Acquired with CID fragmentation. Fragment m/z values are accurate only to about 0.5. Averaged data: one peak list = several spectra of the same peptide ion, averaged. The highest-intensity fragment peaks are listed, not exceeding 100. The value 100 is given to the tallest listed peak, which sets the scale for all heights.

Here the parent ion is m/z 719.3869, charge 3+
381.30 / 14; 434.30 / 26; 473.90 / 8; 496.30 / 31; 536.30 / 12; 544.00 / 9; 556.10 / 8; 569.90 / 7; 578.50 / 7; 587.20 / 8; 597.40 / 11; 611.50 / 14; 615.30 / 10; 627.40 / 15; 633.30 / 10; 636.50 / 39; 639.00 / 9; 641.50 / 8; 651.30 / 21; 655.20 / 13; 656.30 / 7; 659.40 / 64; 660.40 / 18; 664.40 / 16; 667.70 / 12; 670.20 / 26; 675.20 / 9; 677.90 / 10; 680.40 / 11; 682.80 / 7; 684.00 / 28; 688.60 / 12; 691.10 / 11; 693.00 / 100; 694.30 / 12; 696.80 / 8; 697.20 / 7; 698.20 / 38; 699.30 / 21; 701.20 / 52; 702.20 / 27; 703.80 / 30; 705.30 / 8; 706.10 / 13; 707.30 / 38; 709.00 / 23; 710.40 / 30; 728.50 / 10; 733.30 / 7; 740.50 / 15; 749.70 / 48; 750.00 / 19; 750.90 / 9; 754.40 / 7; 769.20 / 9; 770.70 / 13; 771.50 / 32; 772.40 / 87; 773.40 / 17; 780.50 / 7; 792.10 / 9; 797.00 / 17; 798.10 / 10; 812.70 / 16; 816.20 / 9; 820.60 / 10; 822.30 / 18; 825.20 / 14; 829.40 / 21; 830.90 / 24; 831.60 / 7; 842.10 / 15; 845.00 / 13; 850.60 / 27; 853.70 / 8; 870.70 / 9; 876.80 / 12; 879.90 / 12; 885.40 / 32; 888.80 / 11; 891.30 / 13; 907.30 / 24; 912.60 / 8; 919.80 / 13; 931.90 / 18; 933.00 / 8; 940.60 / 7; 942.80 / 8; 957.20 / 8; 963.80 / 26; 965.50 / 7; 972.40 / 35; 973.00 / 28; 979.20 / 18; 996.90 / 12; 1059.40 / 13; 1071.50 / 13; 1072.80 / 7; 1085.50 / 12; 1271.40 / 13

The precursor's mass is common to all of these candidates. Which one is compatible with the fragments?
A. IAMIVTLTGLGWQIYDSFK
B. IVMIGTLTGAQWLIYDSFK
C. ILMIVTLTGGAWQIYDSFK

B

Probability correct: 0.99
Marked peaks: y3 at 381.30, y4 at 496.30, y5 at 659.40, y6 at 772.40, y7 at 885.40, y8 at 1071.50, y11++ at 664.40, y13++ at 771.50, y15++ at 850.60, y16++ at 907.30, y17++ at 972.40, b6 at 615.30, b7 at 728.50, b8 at 829.40, b11 at 1085.50, b12++ at 636.50, b13++ at 693.00, b14++ at 749.70, b15++ at 830.90, b16++ at 888.80, y6-H2O at 754.40, b6-H2O at 597.40, b7-H2O at 710.40, y5 13C at 660.40, y6 13C at 773.40